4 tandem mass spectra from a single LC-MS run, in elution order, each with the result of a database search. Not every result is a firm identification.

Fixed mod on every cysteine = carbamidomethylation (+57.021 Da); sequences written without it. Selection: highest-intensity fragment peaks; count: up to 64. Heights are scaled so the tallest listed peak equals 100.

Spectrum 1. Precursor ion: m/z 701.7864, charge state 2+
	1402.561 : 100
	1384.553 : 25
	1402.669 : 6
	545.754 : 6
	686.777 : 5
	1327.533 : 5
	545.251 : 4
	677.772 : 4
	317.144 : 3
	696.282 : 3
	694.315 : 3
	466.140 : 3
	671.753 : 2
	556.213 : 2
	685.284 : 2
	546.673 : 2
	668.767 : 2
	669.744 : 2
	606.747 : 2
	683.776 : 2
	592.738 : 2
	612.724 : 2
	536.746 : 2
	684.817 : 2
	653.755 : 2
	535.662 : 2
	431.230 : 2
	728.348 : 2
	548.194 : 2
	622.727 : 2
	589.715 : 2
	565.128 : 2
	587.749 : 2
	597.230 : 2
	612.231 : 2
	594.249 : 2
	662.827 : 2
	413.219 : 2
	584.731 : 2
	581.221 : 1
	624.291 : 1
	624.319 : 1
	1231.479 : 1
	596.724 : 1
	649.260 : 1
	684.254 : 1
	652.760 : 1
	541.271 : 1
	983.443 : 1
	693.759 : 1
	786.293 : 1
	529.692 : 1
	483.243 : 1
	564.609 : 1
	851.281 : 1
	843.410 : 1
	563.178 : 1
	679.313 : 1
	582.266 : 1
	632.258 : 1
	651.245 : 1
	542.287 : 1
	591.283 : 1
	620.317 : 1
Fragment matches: nothing assigned
Candidates: no peptide assigned

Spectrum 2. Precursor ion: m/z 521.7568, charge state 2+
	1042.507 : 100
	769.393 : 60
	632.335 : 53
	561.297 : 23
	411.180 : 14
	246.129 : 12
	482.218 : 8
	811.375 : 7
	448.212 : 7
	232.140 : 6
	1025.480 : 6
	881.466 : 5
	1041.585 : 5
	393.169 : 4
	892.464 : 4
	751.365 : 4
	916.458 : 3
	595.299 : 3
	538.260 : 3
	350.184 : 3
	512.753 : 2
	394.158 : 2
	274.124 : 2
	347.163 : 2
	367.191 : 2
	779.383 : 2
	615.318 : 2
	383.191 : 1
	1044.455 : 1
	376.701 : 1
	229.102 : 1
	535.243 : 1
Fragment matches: nothing assigned
Candidates: no reliable match

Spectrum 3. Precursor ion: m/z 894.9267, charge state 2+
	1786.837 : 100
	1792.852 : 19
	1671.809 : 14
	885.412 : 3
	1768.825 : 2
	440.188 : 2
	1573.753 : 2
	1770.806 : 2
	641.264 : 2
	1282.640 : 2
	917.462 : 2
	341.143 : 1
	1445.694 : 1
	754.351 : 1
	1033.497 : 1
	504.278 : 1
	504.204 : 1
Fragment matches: nothing assigned
Candidates: no peptide assigned
Some peaks fit a peptide that may have been co-isolated: DPQYHIDGIQDSLER [z=2] - b3 341.14, y4 504.28, b5 641.26, b6 754.35, y11 1282.64, y12 1445.69, y13 1573.75

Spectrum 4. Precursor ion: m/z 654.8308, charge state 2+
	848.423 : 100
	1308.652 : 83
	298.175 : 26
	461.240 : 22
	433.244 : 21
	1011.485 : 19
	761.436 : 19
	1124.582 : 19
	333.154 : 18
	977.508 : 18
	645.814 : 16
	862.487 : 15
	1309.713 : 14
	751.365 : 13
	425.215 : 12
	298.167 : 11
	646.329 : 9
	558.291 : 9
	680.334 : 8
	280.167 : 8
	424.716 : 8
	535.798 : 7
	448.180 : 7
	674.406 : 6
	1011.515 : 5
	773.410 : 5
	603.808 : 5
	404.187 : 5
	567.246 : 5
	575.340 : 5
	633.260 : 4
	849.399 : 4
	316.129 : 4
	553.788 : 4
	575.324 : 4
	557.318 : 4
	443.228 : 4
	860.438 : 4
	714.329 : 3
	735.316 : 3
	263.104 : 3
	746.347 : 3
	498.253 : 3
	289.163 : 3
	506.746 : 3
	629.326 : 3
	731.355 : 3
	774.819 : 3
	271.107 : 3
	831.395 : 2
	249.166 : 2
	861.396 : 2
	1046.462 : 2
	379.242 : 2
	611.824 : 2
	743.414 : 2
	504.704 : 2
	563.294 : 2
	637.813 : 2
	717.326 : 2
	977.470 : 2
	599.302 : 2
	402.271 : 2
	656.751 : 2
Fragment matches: nothing assigned
Candidates: unassigned
Some peaks fit a peptide that may have been co-isolated: NAFDTSVETVVK [z=2] - b3 333.15, b4 448.18, y5 575.34, y6 674.41, y7 761.44, y8 862.49, y10 1124.58

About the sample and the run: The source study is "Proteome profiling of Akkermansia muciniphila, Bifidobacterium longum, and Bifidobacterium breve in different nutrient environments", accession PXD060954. Organism: Akkermansia muciniphila ATCC BAA-835. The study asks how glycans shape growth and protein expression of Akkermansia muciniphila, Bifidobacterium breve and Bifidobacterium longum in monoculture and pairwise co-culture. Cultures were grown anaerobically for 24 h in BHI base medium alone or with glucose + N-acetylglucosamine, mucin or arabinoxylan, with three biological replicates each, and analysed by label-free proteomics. Experimental condition: strain: ATCC BAA-835; treatment: monoculture; medium: BHI base medium; material: cell pellet; time: 24 h. Digestion protease: trypsin. Which instrument? timsTOF Pro.